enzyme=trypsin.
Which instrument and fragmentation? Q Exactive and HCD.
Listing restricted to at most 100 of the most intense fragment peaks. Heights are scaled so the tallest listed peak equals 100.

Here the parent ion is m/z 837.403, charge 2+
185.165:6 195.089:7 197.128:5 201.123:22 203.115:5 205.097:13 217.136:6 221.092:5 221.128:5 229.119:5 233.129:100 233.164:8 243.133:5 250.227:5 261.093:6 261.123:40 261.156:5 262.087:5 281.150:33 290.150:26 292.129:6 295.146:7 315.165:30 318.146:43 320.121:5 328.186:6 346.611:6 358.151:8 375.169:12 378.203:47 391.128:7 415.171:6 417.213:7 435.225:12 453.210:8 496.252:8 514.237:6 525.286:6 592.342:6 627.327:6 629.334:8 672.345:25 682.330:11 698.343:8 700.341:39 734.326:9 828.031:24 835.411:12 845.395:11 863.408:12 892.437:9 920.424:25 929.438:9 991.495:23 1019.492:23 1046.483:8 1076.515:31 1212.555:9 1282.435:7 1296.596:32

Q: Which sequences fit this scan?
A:
* FGSTLGHYGVGYGPYV (confident)

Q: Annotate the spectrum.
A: y2 = 281.150, y3 = 378.203, y4 = 435.225, b2 = 205.097, b3 = 292.129, b7 = 700.341, b8 = 863.408, b9 = 920.424, b10 = 1019.492, b11 = 1076.515, b13 = 1296.596, y4-H2O = 417.213, b4-H2O = 375.169, b7-H2O = 682.330, b8-H2O = 845.395, a7 = 672.345, a8 = 835.411, a9 = 892.437, a10 = 991.495, int. YGP = 318.146, int. GHY = 358.151, int. GHYG = 415.171

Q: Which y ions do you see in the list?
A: y2, y3 and y4.

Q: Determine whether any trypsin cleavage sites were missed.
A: No site was missed.